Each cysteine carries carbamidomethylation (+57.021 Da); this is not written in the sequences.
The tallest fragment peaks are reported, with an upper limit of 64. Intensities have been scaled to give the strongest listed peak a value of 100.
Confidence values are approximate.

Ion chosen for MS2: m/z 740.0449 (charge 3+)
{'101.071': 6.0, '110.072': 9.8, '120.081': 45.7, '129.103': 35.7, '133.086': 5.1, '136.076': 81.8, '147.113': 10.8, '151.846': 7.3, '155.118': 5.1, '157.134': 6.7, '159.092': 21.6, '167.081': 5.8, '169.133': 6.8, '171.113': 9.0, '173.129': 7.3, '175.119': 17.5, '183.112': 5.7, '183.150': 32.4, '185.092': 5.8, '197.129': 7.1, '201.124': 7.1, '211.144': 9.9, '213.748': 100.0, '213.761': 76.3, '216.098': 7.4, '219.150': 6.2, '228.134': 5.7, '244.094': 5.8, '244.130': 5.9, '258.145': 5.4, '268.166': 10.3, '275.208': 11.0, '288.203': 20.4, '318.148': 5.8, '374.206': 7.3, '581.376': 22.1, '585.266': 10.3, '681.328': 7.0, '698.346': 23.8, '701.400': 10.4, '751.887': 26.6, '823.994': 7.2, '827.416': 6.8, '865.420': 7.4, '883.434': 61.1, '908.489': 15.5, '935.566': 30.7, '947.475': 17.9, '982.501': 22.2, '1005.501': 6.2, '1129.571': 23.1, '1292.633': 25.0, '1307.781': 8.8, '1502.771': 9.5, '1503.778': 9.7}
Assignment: QSGGTTALPLYFVGLYCDKK (confidence 0.90)
Mods: only the fixed ones
Precursor error: -0.5 ppm
Backbone bonds with an ion: 8 of 19
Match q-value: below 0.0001
Protein's organism: Homo sapiens
Residues the ladder does not order: Q1-S2, G3-L8, P9-L10, G14-D18
Assigned peaks: 147.113 -> y1+, 275.208 -> y2+, 883.434 -> y7+, 982.501 -> y8+, 1129.571 -> y9+, 1292.633 -> y10+, 1502.771 -> y12+, 751.887 -> y12++, 216.098 -> b2+, 129.103 -> y1-H2O+, 865.420 -> y7-H2O+, 585.266 -> b7-H2O+, 698.346 -> b8-H2O+, 908.489 -> b10-H2O+, 101.071 -> a1+, 374.206 -> int(PLY), 120.081 -> F immonium, 136.076 -> Y immonium, 1503.778 -> y12+ isotope

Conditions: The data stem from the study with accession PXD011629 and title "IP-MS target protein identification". Experimental condition: material: SDS-PAGE gel band of immunoprecipitate; treatment: immunoprecipitation with monoclonal antibody; extract: antibody pull-down, in-gel digest. Proteins were proteolysed with trypsin. Fragmentation | HCD.